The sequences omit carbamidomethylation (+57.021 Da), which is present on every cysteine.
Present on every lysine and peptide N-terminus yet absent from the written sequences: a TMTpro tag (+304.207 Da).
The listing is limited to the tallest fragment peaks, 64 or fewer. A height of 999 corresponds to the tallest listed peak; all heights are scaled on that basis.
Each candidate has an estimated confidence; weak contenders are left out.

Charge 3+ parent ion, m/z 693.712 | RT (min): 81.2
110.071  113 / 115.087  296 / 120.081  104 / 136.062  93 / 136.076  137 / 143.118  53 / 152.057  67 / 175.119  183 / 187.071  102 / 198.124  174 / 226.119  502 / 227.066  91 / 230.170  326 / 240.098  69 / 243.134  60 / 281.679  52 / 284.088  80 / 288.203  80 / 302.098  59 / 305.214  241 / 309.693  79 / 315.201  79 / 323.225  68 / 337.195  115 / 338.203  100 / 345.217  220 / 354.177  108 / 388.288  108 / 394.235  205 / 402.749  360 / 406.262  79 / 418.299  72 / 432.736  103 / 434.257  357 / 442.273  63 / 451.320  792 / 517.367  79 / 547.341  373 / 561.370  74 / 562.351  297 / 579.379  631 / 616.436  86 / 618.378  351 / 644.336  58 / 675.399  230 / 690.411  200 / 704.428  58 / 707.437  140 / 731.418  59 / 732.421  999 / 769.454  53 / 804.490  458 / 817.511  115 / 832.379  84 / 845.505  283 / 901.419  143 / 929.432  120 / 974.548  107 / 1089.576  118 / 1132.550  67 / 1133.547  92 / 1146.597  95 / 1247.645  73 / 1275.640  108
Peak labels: y1+ 451.320, y2+ 579.379, y3+ 707.437, y4+ 804.490, y4++ 402.749, b1+ 434.257, b2+ 547.341, b3+ 618.378, b4+ 675.399, b5+ 732.421, b6+ 845.505, b7+ 974.548, b8+ 1089.576, b9+ 1146.597, b10+ 1275.640, y2-H2O+ 561.370, y2-NH3+ 562.351, y2-NH3++ 281.679, y3-NH3+ 690.411, y4-NH3++ 394.235, a1+ 406.262, a5+ 704.428, a6+ 817.511, a10+ 1247.645, GE internal 187.071, PQ-CO internal 198.124, PQ internal 226.119, LE internal 243.134, EDG-H2O internal 284.088, EDG internal 302.098, PQQ internal 354.177, tag ion 305.214
Proposed sequence: ELAGGLEDGEPQQK
Assignment confidence: 99%
Not ruled out: none
Formula: C77[13C]14H149N19[15N]4O31 | Calculated monoisotopic mass: 2078.1141 Da | Matched intensity: 69% | Cleavages seen: 13 of 13 | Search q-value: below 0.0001 | From protein: Zinc phosphodiesterase ELAC protein 2 (ELAC2, Q9BQ52) | Residues: 798-811 | Taxon: Homo sapiens

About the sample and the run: The material is from Homo sapiens. The peptides come from proteins digested with trypsin. Data were collected with HCD fragmentation on Orbitrap Exploris 480.